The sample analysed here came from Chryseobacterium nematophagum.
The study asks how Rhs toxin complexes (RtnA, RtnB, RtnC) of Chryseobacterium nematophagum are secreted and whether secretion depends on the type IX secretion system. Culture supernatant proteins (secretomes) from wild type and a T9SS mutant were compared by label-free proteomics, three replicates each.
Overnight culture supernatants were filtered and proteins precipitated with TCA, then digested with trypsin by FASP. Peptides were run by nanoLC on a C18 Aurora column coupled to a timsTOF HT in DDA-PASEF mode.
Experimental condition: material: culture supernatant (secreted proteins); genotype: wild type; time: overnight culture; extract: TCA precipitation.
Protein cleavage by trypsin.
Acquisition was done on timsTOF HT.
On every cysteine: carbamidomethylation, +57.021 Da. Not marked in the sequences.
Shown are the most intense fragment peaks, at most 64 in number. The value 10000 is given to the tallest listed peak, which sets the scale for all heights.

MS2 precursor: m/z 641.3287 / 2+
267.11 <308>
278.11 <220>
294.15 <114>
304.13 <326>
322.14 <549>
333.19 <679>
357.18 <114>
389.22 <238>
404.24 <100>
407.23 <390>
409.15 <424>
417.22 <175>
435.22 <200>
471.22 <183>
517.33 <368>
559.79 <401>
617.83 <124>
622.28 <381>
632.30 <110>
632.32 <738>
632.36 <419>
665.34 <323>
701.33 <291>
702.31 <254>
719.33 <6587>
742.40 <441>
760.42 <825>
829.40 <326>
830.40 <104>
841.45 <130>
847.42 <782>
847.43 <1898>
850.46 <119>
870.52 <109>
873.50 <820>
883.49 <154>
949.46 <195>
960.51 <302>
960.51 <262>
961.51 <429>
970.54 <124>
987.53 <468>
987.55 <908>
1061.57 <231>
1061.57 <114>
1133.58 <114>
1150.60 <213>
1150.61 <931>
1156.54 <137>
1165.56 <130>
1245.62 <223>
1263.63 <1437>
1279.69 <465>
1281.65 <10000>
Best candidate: MYNIQDLKEK - firm, 99%
Mods: none | Precursor error: -0.5 ppm | Bond coverage: 7 of 9 | Observed mass: 1280.643 Da
Fragment ions: a2 267.11 | y3 404.24 | b3 409.15 | y4 517.33 | parent-H2O^2+ 632.32 | y5 632.36 | y6-H2O 742.40 | y6 760.42 | y7 873.50 | y8-NH3 970.54 | y8 987.55 | y9-NH3 1133.58 | y9 1150.61 | parent 1281.65